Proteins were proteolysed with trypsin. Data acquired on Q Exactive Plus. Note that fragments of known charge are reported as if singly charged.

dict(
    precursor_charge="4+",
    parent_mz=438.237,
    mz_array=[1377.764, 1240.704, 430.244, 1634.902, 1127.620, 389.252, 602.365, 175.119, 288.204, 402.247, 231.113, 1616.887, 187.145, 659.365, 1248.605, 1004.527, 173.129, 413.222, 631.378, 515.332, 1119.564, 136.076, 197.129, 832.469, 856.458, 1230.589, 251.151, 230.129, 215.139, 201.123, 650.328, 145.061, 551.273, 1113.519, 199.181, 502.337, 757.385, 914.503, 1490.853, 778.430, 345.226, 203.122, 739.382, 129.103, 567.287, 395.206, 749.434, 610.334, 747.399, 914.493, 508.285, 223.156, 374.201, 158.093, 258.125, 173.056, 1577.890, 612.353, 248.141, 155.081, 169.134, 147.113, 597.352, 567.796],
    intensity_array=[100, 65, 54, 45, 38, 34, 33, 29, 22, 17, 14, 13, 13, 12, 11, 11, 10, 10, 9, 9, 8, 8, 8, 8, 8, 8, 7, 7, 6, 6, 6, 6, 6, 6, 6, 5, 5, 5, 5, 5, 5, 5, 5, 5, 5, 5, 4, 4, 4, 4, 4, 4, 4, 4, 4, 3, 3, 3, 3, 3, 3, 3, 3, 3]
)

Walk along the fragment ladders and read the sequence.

With a charge of 4+, the precursor at m/z 438.237 amounts to 1748.919 Da as a neutral molecule.

y-ion ladder, read starting at the C-terminus, from H2O plus a proton (19.018):
y1 175.119: +156.101 = R
y2 288.204: +113.085 = L/I
y3 389.252: +101.048 = T
y4 502.337: +113.085 = L/I
y5 631.378: +129.041 = E
y? 914.493: +283.115 = possibly P + W
y? 1127.620: +213.127 = possibly G + R, or N + V
y? 1240.704: +113.084 = L/I
y? 1377.764: +137.060 = H
y? 1490.853: +113.089 = L/I
y? 1577.890: +87.037 = S
y? 1634.902: +57.012 = G
Spacing between the final y ion and MH+: 115.02 = perhaps D

b series, reading in from the N-terminus, initial value a proton (1.007):
b2 173.056: +172.049 = possibly D + G
b? 1004.527: +831.471 = a gap that this step does not resolve
b? 1119.564: +115.037 = D
b? 1248.605: +129.041 = E

From b 1004.527, y 914.493 and the neutral mass: 168.09 = possibly A + P

Together the steps give {115.02}GSLHL{213.127}{168.09}DELTLR, with each open stretch written as its mass. L = Leu or Ile.

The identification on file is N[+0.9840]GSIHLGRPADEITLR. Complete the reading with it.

115.02 Da is N[+0.9840], whose residues add up to 115.027.
213.127 Da is GR, whose residues add up to 213.123.
168.09 Da is PA, whose residues add up to 168.090.
The peptide's calculated mass is 1748.917 Da.

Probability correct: 98%
Peak annotations: 145.061 a2; 158.093 y1-NH3; 173.056 b2; 173.129 internal SI-CO; 175.119 y1; 187.145 internal IT-CO; 197.129 internal IT-H2O; 201.123 internal SI; 215.139 internal IT; 223.156 internal IH-CO; 251.151 internal IH; 288.204 y2; 389.252 y3; 395.206 internal GSIH; 502.337 y4; 551.273 b11-H2O++; 631.378 y5; 914.493 y8; 1004.527 b10; 1119.564 b11; 1127.620 y10; 1230.589 b12-H2O; 1240.704 y11; 1248.605 b12; 1377.764 y12; 1490.853 y13; 1577.890 y14; 1616.887 y15-H2O; 1634.902 y15